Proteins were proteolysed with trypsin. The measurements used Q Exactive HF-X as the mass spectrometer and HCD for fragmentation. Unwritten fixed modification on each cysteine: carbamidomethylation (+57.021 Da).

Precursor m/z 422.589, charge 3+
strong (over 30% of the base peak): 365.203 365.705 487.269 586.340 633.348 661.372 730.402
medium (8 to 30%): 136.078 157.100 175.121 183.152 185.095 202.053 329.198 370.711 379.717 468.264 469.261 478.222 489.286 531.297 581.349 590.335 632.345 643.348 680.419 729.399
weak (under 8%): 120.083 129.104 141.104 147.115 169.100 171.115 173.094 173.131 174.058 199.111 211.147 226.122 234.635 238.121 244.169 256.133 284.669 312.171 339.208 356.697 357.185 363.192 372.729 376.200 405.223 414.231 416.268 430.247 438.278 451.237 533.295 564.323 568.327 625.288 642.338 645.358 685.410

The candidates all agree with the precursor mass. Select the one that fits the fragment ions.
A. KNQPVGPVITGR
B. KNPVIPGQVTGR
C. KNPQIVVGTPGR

C (KNPQIVVGTPGR). b and y ions with a match: 3 for A, 1 for B and 10 for C.

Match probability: 99%
Interpreted peaks:
y1 175.121
y3 329.198
y4 430.247
y5 487.269
y6 586.340
y7 685.410
b4 468.264
b4++ 234.635
b5 581.349
b6 680.419
y3-NH3 312.171
y5-H2O 469.261
y6-H2O 568.327
y6-H2O++ 284.669
b2-NH3 226.122
b4-NH3 451.237
b5-NH3 564.323
internal-GTP-H2O 238.121
internal-GTP 256.133
internal-PQI 339.208
internal-PQIV 438.278
Probable co-eluting peptide: LPTDQIR, 2+, precursor 421.75. Ions: b2 211.147, y3 416.268, y4 531.297, y5 632.345, y6 729.399